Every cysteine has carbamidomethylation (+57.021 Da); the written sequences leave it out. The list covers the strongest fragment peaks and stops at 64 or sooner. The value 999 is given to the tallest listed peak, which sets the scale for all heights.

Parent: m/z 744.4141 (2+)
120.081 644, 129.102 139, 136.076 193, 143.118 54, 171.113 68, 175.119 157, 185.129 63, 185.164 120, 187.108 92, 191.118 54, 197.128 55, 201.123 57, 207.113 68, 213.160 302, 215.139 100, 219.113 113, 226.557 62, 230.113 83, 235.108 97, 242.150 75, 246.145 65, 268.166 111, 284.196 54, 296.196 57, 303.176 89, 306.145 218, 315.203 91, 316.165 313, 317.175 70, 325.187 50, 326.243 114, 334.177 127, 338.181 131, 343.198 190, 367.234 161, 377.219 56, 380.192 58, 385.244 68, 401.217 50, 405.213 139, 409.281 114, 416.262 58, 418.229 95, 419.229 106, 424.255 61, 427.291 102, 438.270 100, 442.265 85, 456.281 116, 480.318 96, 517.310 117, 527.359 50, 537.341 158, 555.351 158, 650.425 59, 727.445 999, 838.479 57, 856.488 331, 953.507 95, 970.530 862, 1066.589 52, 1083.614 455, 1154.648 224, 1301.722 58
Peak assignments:
y1 +R	175.119
y2 +Q	303.176
y3 +I	416.262
y4 +T	517.310
y6 +PI	727.445
y7 +E	856.488
y8 +N	970.530
y9 +L	1083.614
y10 +A	1154.648
y11 +F	1301.722
b2 +VS	187.108
b3 +F	334.177
b4 +A	405.213
y7-H2O	838.479
y9-NH3	1066.589
b3-H2O	316.165
b9-H2O	953.507
a4	377.219
AL internal	185.129
FA-CO internal	191.118
IT-H2O internal	197.128
SF-CO internal	207.113
IT internal	215.139
FA internal	219.113
SF internal	235.108
IQ internal	242.150
SFA internal	306.145
TIQ-H2O internal	325.187
TIQ internal	343.198
SFAL internal	419.229
ITIQ internal	456.281
immonium F	120.081
Interpretation: VSFALNEPITIQR
Confidence: near certain
Matched intensity: 66%; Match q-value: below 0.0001; Taxon: Fervidobacterium pennivorans; Neutral mass: 1486.814 Da

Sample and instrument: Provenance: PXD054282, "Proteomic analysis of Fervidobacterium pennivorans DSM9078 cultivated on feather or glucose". Source organism: Fervidobacterium pennivorans DSM 9078. The sample: strain: DSM 9078; genome: CP003260. The peptides result from digestion with trypsin. The experiment used Orbitrap Exploris 480 as its mass spectrometer.